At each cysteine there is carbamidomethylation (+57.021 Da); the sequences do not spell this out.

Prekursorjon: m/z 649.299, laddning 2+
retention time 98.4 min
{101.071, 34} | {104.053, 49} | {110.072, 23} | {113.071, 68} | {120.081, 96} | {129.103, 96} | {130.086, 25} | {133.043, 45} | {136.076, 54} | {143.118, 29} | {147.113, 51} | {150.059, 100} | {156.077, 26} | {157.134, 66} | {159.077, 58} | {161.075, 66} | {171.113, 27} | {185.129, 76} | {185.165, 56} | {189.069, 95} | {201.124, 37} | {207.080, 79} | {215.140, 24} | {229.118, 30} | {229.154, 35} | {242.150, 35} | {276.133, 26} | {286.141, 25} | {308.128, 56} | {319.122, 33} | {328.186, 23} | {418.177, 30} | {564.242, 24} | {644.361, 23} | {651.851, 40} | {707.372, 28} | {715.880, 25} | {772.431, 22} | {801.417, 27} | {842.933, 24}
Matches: {"GMVDALFQGATGM": "70%", "something else": "30%"}
Observed mass: 1296.583 Da
Annotation: 101.071 (Imm-Q) | 104.053 (Imm-M) | 120.081 (Imm-F) | 150.059 (y1) | 161.075 (a2) | 189.069 (b2) | 207.080 (y2) | 286.141 (int(VDA)) | 308.128 (y3) | 418.177 (y5-H2O) | 564.242 (y6)

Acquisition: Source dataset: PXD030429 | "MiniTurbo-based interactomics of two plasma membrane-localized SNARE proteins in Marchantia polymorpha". The specimen is from Marchantia polymorpha. Digestion was done with trypsin. Peptides were fragmented with HCD and the spectra were recorded on Q Exactive.